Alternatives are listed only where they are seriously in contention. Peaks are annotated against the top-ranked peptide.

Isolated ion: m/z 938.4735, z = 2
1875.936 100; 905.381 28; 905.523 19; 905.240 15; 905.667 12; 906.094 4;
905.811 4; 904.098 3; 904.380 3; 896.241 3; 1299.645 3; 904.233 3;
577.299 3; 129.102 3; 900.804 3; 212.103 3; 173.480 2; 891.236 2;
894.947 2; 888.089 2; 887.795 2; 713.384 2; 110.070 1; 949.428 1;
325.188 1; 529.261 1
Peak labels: y5+ = 577.30, y9+ = 949.43, b7+ = 713.38, b13+ = 1299.65, precursor+ = 1875.94
Best hit: ALKEGDVTIGEDAPNLSF
Est. probability: 60%
Other contenders: none found
Neutral mass: 1874.932 Da

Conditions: organism=Homo sapiens. Experimental condition: run type: fraction series; strain: SK-N-MC expressing HLA-A*02:01; material: cells; health: Ewing sarcoma; treatment: untreated; extract: HLA class I peptides (bb7.2 immunoprecipitation); fraction: 6. The peptides under study were measured in the absence of a protease digestion step. The measurements were made on Orbitrap Fusion.